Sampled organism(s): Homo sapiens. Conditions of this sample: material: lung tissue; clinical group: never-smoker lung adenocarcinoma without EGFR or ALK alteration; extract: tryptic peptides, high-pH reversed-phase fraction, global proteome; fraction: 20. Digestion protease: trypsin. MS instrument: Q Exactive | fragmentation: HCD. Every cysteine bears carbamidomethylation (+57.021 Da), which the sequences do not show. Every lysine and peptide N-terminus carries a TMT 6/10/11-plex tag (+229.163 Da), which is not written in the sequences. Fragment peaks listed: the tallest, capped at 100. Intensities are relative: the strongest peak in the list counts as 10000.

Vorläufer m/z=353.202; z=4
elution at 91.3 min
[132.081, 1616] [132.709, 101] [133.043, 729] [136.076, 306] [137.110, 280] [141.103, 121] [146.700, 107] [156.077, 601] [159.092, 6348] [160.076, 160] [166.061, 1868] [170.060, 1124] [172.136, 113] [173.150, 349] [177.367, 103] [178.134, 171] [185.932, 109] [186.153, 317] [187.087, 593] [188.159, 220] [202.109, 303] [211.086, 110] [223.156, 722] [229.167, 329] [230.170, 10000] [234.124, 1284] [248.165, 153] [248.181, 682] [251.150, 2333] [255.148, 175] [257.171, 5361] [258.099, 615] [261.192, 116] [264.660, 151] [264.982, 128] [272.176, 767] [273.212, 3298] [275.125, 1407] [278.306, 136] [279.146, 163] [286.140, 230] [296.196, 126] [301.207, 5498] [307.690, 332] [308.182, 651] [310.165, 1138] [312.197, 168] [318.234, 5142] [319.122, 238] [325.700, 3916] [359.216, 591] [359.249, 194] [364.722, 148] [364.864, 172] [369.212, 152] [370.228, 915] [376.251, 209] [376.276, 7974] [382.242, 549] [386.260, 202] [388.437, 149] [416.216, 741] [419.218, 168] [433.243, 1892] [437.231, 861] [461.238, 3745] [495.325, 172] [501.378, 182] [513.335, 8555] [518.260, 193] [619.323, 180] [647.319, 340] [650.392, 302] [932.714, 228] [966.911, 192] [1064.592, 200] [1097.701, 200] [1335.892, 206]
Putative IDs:
* ACWIHHK: 99%
PTMs: only the fixed ones
Chemical formula: C59[13C]8H102N16[15N]2O13S
Intensity explained: 71%
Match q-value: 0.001
Protein match: Cathepsin D (CTSD, P07339)
Position in protein: 116-122
Taxon: Homo sapiens
Assignments:
133.04  imm(C(cam))
159.09  imm(W)
223.16  internal-IH-CO
230.17  tag ion
251.15  internal-IH
257.17  y2^2
273.21  a1
275.13  internal-HH
301.21  b1
325.70  y3^2
359.25  y1-NH3
376.28  y1
382.24  y4^2
433.24  a2
437.23  internal-WIH
461.24  b2
495.33  y2-H2O
513.34  y2
619.32  a3
647.32  b3
650.39  y3